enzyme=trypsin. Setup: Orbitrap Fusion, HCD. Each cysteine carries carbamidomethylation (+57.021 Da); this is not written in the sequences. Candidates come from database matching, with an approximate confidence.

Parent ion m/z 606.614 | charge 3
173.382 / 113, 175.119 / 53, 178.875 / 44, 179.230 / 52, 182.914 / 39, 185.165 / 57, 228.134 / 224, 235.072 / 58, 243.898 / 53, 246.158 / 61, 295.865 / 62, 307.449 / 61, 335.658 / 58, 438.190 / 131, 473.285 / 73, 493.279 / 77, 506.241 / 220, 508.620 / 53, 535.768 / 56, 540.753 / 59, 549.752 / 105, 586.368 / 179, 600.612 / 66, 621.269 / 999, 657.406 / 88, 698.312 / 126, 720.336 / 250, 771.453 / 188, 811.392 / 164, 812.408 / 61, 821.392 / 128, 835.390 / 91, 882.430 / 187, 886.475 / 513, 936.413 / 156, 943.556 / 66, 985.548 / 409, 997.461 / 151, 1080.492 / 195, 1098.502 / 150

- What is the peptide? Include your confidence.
  NWHPYLADTVDEMAR
Match probability: 0.99
Could also be: none in contention

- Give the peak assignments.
  175.119 y1, 246.158 y2, 506.241 y4, 621.269 y5, 720.336 y6, 821.392 y7, 936.413 y8, 438.190 b3, 698.312 b5, 811.392 b6, 882.430 b7, 997.461 b8, 1098.502 b9, 549.752 b9++, 1080.492 b9-H2O, 540.753 b9-H2O++, 600.612 p-H2O+++
Probably co-isolated: LNVDNALQVAR (2+), giving 228.134 b2, 473.285 y4, 586.368 y5, 657.406 y6, 771.453 y7, 886.475 y8, 985.548 y9